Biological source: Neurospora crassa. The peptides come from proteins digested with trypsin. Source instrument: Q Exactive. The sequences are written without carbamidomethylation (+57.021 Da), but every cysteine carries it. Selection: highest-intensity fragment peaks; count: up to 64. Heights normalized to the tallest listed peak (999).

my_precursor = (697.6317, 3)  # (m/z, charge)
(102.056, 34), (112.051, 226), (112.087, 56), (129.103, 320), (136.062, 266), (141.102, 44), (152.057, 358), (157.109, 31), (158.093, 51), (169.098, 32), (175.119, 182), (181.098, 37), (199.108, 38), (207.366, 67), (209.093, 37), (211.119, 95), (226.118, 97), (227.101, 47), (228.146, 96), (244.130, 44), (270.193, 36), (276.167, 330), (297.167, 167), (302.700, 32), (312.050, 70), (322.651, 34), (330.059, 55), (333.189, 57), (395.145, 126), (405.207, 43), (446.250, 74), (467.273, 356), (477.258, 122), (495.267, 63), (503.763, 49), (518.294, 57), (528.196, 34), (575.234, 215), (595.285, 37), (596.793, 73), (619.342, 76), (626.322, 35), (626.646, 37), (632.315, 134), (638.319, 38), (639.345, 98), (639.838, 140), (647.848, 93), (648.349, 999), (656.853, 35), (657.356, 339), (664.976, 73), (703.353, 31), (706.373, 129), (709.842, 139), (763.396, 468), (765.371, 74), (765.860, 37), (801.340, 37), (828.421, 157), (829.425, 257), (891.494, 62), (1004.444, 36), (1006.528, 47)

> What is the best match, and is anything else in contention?
ARS(ph)PT(ph)PEGEDKGSTLETR (confidence 0.99)

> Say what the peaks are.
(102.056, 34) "Imm-E", (112.051, 226) "n/a", (112.087, 56) "Imm-R-NH3", (129.103, 320) "n/a", (136.062, 266) "n/a", (141.102, 44) "n/a", (152.057, 358) "n/a", (157.109, 31) "y1-H2O", (158.093, 51) "y1-NH3", (169.098, 32) "n/a", (175.119, 182) "y1", (181.098, 37) "n/a", (199.108, 38) "n/a", (207.366, 67) "n/a", (209.093, 37) "n/a", (211.119, 95) "b2-NH3", (226.118, 97) "n/a", (227.101, 47) "n/a", (228.146, 96) "b2", (244.130, 44) "n/a", (270.193, 36) "n/a", (276.167, 330) "y2", (297.167, 167) "b3-H3PO4", (302.700, 32) "n/a", (312.050, 70) "n/a", (322.651, 34) "n/a", (330.059, 55) "n/a", (333.189, 57) "n/a", (395.145, 126) "b3", (405.207, 43) "y3", (446.250, 74) "y8^2", (467.273, 356) "n/a", (477.258, 122) "n/a", (495.267, 63) "n/a", (503.763, 49) "y9^2", (518.294, 57) "y4", (528.196, 34) "internal-PEGED", (575.234, 215) "b5-H3PO4", (595.285, 37) "n/a", (596.793, 73) "y11^2", (619.342, 76) "y5", (626.322, 35) "n/a", (626.646, 37) "n/a", (632.315, 134) "n/a", (638.319, 38) "n/a", (639.345, 98) "n/a", (639.838, 140) "n/a", (647.848, 93) "n/a", (648.349, 999) "n/a", (656.853, 35) "n/a", (657.356, 339) "n/a", (664.976, 73) "precursor-H3PO4^3", (703.353, 31) "n/a", (706.373, 129) "y6", (709.842, 139) "y13^2", (763.396, 468) "y7", (765.371, 74) "n/a", (765.860, 37) "n/a", (801.340, 37) "n/a", (828.421, 157) "n/a", (829.425, 257) "n/a", (891.494, 62) "y8", (1004.444, 36) "n/a", (1006.528, 47) "n/a"

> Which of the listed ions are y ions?
y1, y2, y3, y4, y5, y6, y7, y8, y9, y11 and y13.

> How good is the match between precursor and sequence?
The calculated m/z is 697.6312, so the error is +0.7 ppm.

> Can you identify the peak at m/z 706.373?
It is y6 at m/z 706.373: the last 6 residues (STLETR), charge 1+.